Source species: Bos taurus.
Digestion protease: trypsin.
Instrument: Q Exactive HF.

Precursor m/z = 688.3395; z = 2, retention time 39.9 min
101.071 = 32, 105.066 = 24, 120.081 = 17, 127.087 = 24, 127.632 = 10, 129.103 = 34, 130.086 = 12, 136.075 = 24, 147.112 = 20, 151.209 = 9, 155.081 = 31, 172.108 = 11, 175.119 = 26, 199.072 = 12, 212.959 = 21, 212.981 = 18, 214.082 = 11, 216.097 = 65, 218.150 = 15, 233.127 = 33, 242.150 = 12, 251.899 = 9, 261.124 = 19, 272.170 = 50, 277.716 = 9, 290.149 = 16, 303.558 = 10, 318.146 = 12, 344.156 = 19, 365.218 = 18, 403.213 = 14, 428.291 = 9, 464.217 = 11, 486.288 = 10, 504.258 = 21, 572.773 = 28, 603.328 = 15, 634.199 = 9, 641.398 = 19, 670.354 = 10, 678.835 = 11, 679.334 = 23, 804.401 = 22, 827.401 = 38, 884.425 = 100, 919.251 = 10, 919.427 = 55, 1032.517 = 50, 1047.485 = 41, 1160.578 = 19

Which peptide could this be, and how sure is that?
SQQLDSNVTMPR, probability 0.90

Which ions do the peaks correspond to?
y(1) 175.119
y(2) 272.170
y(3) 403.213
y(4) 504.258
y(5) 603.328
y(7) 804.401
y(8) 919.427
y(9) 1032.517
y(10) 1160.578
b(2) 216.097
b(3) 344.156
b(2)-17 199.072
precursor-18^2 679.334
imm(Q) 101.071